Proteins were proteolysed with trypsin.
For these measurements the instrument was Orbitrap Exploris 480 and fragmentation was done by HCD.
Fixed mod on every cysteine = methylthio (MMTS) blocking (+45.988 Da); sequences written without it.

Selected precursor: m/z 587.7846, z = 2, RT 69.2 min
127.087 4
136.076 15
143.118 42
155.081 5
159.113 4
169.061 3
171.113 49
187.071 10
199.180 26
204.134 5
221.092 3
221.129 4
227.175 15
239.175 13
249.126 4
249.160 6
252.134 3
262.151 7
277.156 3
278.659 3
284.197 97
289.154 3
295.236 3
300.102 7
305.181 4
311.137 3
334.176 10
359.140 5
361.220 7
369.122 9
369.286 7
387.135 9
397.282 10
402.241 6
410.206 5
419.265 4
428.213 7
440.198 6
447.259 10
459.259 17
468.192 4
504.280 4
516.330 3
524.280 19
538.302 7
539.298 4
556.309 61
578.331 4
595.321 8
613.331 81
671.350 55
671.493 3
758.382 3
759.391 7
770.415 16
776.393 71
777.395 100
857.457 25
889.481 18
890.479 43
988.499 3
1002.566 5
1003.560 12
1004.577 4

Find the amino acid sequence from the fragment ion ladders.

Precursor m/z 587.7846 at 2+ works out to 1173.555 Da neutral mass.

y fragments, read from the C-terminus, starting with one water and one proton (19.018):
y2 262.151: +243.133 = a gap consistent with D + K, or R + S
y3 361.220: +99.069 = V
y4 524.280: +163.060 = Y
y5 671.350: +147.070 = F
y6 770.415: +99.065 = V
y7 857.457: +87.042 = S
y8 988.499: +131.042 = M
What remains between the final y ion and the whole peptide (MH+)? 186.06 = a gap consistent with W, or A + D, or E + G

What the steps support is (186.06 Da)MSVFYV(243.133 Da); they leave the rest open.

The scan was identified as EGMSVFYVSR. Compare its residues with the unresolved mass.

The gap of 186.06 is EG, calculated 186.064.
The gap of 243.133 is SR, calculated 243.133.
Total: 1173.549 Da calculated, 1173.555 Da from the precursor.

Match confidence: 0.99
Peak assignments:
m/z 136.08: imm. Y
m/z 169.06: b2-H2O
m/z 187.07: b2
m/z 262.15: y2
m/z 300.10: b3-H2O
m/z 361.22: y3
m/z 387.14: b4-H2O
m/z 524.28: y4
m/z 671.35: y5
m/z 770.42: y6
m/z 857.46: y7
m/z 988.50: y8